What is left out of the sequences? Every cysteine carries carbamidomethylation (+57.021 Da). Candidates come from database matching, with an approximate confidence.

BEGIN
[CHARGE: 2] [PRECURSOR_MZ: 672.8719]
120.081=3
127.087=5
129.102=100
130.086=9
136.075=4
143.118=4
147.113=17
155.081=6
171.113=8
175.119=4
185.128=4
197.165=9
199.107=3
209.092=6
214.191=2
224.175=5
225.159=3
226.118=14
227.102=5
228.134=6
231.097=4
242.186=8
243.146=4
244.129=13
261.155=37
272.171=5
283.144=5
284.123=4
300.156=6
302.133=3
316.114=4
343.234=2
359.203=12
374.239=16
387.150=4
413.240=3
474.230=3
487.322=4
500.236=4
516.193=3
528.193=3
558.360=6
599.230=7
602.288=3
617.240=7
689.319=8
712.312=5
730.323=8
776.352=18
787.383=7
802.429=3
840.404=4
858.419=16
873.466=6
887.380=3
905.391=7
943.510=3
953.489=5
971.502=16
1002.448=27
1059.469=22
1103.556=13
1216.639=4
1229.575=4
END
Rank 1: KLTEAEDAIINK - 99%
Modified residues: none
Formula: C58H101N15O21
Calculated monoisotopic mass: 1343.7296 Da
Precursor mass error: -0.3 ppm
Intensity explained: 58%
Peak annotations: 129.102 = y1-H2O | 130.086 = y1-NH3 | 147.113 = y1 | 214.191 = a2 | 224.175 = b2-H2O | 225.159 = b2-NH3 | 242.186 = b2 | 243.146 = y2-H2O | 244.129 = y2-NH3 | 261.155 = y2 | 284.123 = internal TEA-H2O | 300.156 = internal DAI | 302.133 = internal TEA | 316.114 = internal AED | 343.234 = b3 | 374.239 = y3 | 387.150 = internal AEDA | 413.240 = internal DAII | 487.322 = y4 | 558.360 = y5 | 787.383 = b7 | 802.429 = y7 | 840.404 = b8-H2O | 858.419 = b8 | 873.466 = y8 | 943.510 = a9 | 953.489 = b9-H2O | 971.502 = b9 | 1103.556 = y10 | 1216.639 = y11

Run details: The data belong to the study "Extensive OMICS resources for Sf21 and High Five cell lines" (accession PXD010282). The study's record names Spodoptera frugiperda and Trichoplusia ni. Conditions of this sample: strain: Sf21; material: cells; extract: tryptic peptides, high pH reversed-phase prefractionated; method: MaxQuant Andromeda peak list, HCD FTMS. enzyme=trypsin. Multiply charged fragments may be listed at their singly charged m/z, since the data were charge-deconvoluted.